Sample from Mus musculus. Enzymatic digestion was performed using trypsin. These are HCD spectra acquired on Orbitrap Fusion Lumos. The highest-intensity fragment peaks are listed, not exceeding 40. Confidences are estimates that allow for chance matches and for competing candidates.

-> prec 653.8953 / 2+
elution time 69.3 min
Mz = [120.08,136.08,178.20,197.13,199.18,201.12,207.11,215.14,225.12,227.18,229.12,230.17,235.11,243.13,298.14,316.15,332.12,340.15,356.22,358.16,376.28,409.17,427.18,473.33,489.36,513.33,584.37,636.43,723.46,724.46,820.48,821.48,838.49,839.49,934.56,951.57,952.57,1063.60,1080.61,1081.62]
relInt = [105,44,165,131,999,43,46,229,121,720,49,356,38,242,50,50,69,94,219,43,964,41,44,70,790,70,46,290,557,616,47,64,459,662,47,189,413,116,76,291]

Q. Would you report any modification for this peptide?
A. Yes. To be listed: a TMT 6/10/11-plex tag on K9.

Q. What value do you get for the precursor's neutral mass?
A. Neutral mass: 1305.776 Da; formula: (m/z − 1.00728) × 2.

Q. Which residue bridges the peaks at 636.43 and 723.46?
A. The two peaks differ by 87.03; this matches serine (S), residue mass 87.03.

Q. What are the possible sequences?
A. LLELDSFLK[TMT6plex] [very high, 99%]

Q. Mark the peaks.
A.
* 199.18 = a2
* 376.28 = y1
* 489.36 = y2
* 227.18 = b2
* 723.46 = y4
* 838.49 = y5
* 230.17 = tag ion
* 636.43 = y3
* 243.13 = int(LE)
* 215.14 = int(LE-CO)
* 356.22 = b3
* 951.57 = y6
* 225.12 = int(LE-H2O)
* 120.08 = imm F
* 340.15 = int(ELD-H2O)
* 1080.61 = y7
* 316.15 = int(LDS)
* 298.14 = int(LDS-H2O)
* 229.12 = int(LD)
* 820.48 = y5-H2O
* 207.11 = int(SF-CO)
* 358.16 = int(ELD)
* 201.12 = int(LD-CO)
* 235.11 = int(SF)

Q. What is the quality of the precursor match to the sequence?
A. m/z calculated: 653.8946. Resulting error: +1.0 ppm.

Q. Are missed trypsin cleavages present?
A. It has none.

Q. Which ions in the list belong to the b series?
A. b2 and b3.

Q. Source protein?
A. Proteasome activator complex subunit 3 (Psme3, P61290), residues 38 to 46.